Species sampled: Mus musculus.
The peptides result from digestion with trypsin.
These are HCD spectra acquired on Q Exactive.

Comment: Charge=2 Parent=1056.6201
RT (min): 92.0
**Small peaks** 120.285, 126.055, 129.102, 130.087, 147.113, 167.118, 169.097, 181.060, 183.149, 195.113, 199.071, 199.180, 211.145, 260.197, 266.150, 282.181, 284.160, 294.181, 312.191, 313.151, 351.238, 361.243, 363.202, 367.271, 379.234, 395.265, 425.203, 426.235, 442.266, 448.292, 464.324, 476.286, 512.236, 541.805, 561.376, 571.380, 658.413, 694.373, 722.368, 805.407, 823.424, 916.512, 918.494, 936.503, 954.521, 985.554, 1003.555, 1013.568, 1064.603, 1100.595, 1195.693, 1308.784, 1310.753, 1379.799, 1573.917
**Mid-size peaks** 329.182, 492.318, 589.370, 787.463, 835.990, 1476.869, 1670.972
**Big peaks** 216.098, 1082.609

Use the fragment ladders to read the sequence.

A neutral mass of 2111.226 Da follows from the precursor at m/z 1056.6201 with charge 2+.

y-ion ladder, read starting at the C-terminus, from H2O plus a proton (19.018):
y1 147.113: +128.095 = K
y2 260.197: +113.084 = L/I
y3 361.243: +101.046 = T
y5 571.380: +210.137 = possibly L/I + P (order not shown)
y6 658.413: +87.033 = S
y7 787.463: +129.050 = E
y9 985.554: +198.091 = possibly P + T (order not shown)
y10 1082.609: +97.055 = P
y11 1195.693: +113.084 = L/I
y12 1308.784: +113.091 = L/I
y14 1476.869: +168.085 = possibly A + P (order not shown)
y15 1573.917: +97.048 = P
y16 1670.972: +97.055 = P
MH+ exceeds the last y ion by 441.26, corresponding to an unassigned stretch

From the N-terminus, the b series, with one proton (1.007) as its origin:
b2 216.098: +215.091 = possibly N + T, or Q + S (order not shown)
b3 329.182: +113.084 = L/I
b4 442.266: +113.084 = L/I

Sequence with mass gaps: [215.091 Da]LLPP[168.085 Da]LLP[198.091 Da]ES[210.137 Da]TLK. L = Leu or Ile.

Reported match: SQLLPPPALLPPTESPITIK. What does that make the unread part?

215.091 = SQ (calculated 215.091)
168.085 = PA (calculated 168.090)
198.091 = PT (calculated 198.100)
210.137 = PI (calculated 210.137)
Peptide mass: 2111.224 Da (calculated).

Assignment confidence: confident
Assigned peaks: 129.102 = y_1-H2O, 130.087 = y_1-NH3, 147.113 = y_1, 167.118 = internal PP-CO, 169.097 = internal PA, 183.149 = internal LP-CO, 195.113 = internal PP, 199.071 = b_2-NH3, 211.145 = internal LP, 216.098 = b_2, 260.197 = y_2, 266.150 = internal PPA, 282.181 = internal PAL, 294.181 = internal PIT-H2O, 312.191 = internal PIT, 329.182 = b_3, 361.243 = y_3, 363.202 = internal PPPA, 379.234 = internal PPAL, 395.265 = internal PALL, 425.203 = internal PPTE, 442.266 = b_4, 476.286 = internal PPPAL, 492.318 = internal PPALL, 512.236 = internal PPTES, 541.805 = y_10++, 571.380 = y_5, 589.370 = internal PPPALL, 658.413 = y_6, 787.463 = y_7, 835.990 = y_16++, 985.554 = y_9, 1064.603 = y_10-H2O, 1082.609 = y_10, 1195.693 = y_11, 1308.784 = y_12, 1476.869 = y_14, 1573.917 = y_15, 1670.972 = y_16